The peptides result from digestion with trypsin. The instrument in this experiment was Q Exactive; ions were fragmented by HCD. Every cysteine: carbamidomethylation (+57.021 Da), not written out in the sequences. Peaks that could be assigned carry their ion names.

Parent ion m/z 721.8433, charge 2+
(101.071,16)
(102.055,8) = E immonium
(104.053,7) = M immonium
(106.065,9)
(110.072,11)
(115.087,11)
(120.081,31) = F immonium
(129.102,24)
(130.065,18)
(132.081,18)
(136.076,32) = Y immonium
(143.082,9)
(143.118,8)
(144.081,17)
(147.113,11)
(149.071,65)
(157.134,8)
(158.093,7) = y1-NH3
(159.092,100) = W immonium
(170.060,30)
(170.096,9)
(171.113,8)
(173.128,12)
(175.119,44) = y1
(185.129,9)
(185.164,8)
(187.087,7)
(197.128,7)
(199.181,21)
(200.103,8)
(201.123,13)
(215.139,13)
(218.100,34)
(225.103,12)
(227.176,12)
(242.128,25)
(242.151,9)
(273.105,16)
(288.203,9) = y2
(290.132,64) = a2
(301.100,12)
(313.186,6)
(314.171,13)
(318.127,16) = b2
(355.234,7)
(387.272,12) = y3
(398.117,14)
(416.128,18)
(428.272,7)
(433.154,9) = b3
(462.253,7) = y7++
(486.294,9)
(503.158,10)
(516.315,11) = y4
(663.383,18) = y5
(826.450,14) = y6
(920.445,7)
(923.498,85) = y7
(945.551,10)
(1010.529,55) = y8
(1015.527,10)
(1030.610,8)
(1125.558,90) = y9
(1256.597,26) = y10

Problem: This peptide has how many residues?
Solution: It has 11 residues.

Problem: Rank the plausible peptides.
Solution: WMDSPYFEVIR - 0.99

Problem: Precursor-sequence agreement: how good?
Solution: The computed m/z is 721.8423; the error is therefore +1.4 ppm.